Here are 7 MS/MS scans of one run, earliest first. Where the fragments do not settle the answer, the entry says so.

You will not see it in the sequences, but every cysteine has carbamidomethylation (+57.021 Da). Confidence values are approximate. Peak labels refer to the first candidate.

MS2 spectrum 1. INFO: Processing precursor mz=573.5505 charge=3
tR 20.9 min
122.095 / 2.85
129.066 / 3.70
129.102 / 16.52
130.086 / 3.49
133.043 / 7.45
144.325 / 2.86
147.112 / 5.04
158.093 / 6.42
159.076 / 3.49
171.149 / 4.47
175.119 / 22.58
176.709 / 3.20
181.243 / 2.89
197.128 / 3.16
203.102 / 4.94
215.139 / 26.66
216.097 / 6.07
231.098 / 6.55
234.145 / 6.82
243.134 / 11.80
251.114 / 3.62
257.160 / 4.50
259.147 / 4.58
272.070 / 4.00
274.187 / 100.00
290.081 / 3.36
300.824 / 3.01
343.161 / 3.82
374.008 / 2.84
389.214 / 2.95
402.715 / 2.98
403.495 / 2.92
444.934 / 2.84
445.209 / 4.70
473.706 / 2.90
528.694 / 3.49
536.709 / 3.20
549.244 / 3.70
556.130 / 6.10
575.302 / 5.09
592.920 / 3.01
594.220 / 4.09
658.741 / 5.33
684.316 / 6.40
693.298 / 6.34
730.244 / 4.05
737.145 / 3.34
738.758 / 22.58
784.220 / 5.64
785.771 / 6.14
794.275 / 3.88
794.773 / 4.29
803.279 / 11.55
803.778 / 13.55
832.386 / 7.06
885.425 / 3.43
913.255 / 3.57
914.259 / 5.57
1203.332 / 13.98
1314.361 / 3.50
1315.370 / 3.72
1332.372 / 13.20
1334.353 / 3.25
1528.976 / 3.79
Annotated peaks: {"133.04": "imm. C(cam)", "158.09": "y1-NH3", "175.12": "y1", "215.14": "a2", "243.13": "b2", "257.16": "y2-NH3", "272.07": "internal EC-H2O", "274.19": "y2", "290.08": "internal EC", "389.21": "y3", "536.71": "y9++", "549.24": "y4", "594.22": "y10++", "658.74": "y11++", "693.30": "y6", "730.24": "y12-NH3++", "738.76": "y12++", "794.28": "y13-H2O++", "794.77": "y13-NH3++", "803.28": "y13++", "803.78": "y13++ 13C"}
Candidate peptides:
1. IECEDQNDGSCDVR with a sodium ion in place of a proton (+21.982 Da) (unlocalised) - very likely
From protein: Filamin B (FLNB, A0A671XTP3)

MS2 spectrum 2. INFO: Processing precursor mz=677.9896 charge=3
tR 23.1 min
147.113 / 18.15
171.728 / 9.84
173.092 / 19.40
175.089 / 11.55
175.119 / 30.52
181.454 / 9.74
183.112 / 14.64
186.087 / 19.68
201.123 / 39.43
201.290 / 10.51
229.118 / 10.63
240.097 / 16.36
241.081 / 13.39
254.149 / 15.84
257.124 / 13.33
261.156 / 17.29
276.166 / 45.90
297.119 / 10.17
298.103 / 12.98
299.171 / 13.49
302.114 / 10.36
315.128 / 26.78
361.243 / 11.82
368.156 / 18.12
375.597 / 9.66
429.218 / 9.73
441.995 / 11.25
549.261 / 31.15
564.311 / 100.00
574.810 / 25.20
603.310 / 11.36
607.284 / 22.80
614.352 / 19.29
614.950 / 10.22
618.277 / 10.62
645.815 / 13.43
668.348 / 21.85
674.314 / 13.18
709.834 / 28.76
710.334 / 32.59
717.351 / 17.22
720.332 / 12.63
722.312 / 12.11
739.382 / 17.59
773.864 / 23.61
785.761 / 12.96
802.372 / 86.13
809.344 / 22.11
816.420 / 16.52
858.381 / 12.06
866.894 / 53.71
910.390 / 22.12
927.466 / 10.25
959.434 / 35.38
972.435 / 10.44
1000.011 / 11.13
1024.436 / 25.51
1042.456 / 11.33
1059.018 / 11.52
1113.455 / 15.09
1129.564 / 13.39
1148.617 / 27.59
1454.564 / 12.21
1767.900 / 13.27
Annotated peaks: {"175.12": "y1", "257.12": "internal GQA", "276.17": "y2", "297.12": "internal GQE-H2O", "299.17": "b3", "315.13": "internal GQE", "549.26": "y5", "674.31": "y13++", "709.83": "y14++", "710.33": "y14++ 13C", "773.86": "y15++", "802.37": "y16++", "858.38": "y17-NH3++", "866.89": "y17++", "959.43": "y19++"}
Candidate peptides:
1. LGQEGQALNEGGRGDGSETR picked at isotope +1 - very likely
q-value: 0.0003; From protein: Spectrin repeat containing, nuclear envelope 1b (syne1b, A0A671XKE3)

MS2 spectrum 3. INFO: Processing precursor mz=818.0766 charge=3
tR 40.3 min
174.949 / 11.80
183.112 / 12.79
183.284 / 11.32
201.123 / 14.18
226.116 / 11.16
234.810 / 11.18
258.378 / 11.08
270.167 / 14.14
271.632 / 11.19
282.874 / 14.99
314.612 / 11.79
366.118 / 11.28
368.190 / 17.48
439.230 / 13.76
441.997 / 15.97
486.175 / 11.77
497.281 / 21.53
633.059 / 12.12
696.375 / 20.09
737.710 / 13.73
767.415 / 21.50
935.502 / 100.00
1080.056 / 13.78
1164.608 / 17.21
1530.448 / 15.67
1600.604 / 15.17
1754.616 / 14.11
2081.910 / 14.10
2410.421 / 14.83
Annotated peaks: {"226.12": "internal QP", "368.19": "b5-H2O", "439.23": "b6-H2O", "497.28": "y4", "696.38": "y6", "767.42": "y7", "935.50": "y9", "1164.61": "y11"}
Candidate peptides:
1. AVGASASSQ(deam)GSDLRTQPAAQAPQPR - toss-up
2. AVGASASSQGSDLRTQ(deam)PAAQAPQPR - long shot
3. AVGASASSQGSDLRTQPAAQAPQPR picked at isotope +1 - long shot
Either deamidation, or the instrument picked a heavier isotope.

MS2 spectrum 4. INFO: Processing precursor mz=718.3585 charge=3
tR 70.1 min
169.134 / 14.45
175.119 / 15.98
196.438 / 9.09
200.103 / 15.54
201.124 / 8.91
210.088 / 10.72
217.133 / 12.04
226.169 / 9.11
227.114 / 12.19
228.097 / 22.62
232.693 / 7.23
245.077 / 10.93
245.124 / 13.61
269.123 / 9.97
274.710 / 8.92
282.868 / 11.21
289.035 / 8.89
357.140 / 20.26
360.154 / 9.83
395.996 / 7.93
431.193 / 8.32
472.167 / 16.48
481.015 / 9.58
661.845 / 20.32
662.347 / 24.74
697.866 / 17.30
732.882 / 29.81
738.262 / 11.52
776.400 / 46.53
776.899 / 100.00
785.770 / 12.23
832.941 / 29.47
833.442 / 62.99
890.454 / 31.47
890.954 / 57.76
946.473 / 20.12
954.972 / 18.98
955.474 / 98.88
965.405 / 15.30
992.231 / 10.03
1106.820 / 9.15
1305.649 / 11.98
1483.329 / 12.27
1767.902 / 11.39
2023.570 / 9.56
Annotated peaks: {"175.12": "y1", "227.11": "b2-NH3", "661.85": "y11++", "662.35": "y11++ 13C", "732.88": "y13++", "776.40": "y14++", "776.90": "y14++ 13C", "832.94": "y15++", "833.44": "y15++ 13C", "890.45": "y16++", "890.95": "y16++ 13C", "954.97": "y17++", "955.47": "y17++ 13C", "1305.65": "y11-NH3"}
Candidate peptides:
1. SREDLSAAPVSTRFPAYER picked at isotope +1 - very likely
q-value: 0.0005; From protein: Tight junction protein 2a (zona occludens 2) (TJP2, A0A671XIC6)

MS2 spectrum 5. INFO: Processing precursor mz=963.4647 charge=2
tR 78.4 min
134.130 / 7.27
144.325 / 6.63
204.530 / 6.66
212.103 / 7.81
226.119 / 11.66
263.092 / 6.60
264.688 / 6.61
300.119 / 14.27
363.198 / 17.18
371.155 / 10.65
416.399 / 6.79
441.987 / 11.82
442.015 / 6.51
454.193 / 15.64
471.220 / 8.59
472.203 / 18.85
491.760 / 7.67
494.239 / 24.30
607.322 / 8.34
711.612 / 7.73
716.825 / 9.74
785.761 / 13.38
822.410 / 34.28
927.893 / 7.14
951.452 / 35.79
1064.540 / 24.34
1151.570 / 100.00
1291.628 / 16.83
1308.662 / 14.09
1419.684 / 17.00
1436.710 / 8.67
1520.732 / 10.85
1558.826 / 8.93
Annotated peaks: {"300.12": "b3-H2O", "363.20": "y3", "371.16": "b4-H2O", "472.20": "b5-H2O", "494.24": "y4", "607.32": "y5", "822.41": "y7", "951.45": "y8", "1064.54": "y9", "1151.57": "y10", "1419.68": "y12-NH3", "1436.71": "y12", "1520.73": "y13-NH3"}
Candidate peptides:
1. ETSATQ(deam)RSLESQLMSTR - very likely
From protein: POF1B helix-loop-helix domain-containing protein (pof1b, A0A671VND1)

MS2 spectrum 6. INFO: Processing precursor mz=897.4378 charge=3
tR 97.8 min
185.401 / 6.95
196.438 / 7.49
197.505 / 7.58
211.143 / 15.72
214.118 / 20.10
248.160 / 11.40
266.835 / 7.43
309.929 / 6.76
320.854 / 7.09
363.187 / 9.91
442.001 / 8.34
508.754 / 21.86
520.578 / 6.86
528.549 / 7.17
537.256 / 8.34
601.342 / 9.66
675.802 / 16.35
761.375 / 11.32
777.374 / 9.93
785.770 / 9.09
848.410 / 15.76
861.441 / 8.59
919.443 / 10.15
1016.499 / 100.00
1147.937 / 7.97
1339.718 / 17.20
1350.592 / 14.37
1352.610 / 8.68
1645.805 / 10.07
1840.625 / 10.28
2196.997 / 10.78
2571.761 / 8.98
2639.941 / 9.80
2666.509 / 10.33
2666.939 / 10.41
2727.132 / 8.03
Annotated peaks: {"211.14": "internal PL", "508.75": "y10++", "601.34": "b5", "675.80": "b11++", "761.38": "b6", "777.37": "y7", "848.41": "y8", "919.44": "y9", "1016.50": "y10", "1339.72": "y13", "1350.59": "b11"}
Candidate peptides:
1. RFSPLCVSCNEPIIPAAGSEETVR picked at isotope +1 - very likely
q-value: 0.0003; From protein: Zyxin (zyx, A0A671WFN3)

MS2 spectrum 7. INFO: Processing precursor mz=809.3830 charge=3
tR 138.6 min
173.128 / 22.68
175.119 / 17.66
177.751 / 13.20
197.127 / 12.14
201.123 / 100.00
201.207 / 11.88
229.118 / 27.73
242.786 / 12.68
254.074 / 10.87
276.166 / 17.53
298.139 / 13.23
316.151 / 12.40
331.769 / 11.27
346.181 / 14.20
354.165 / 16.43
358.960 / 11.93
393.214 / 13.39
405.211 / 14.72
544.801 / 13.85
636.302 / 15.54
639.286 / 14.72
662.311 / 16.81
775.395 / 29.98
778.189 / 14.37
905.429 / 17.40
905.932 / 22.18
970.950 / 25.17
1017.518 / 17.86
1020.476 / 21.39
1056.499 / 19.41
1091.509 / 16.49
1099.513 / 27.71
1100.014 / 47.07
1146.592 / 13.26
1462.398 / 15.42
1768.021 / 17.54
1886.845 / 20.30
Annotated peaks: {"175.12": "y1", "201.12": "a2", "229.12": "b2", "276.17": "y2", "298.14": "b3-H2O", "316.15": "b3", "405.21": "y3", "662.31": "y5", "775.40": "y6", "905.43": "y15++", "905.93": "y15++ 13C", "1017.52": "y8", "1020.48": "y17++", "1099.51": "y19++", "1100.01": "y19++ 13C"}
Candidate peptides:
1. DLSATESQLQDAQELLQEETR with a sodium ion in place of a proton (+21.982 Da); the site is not settled - very likely
From protein: Myosin-9 (MYH9, A0A671YDP7)

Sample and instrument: The analysed material came from Sparus aurata. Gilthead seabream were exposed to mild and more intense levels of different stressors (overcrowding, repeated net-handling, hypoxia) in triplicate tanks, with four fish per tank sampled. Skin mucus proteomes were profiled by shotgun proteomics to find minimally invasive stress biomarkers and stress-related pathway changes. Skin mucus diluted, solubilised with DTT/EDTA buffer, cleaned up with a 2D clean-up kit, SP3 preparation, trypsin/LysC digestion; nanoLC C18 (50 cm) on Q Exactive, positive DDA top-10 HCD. Sample conditions: material: skin mucus; treatment: hypoxia. Proteins were subjected to digestion with trypsin. Data were collected on Q Exactive.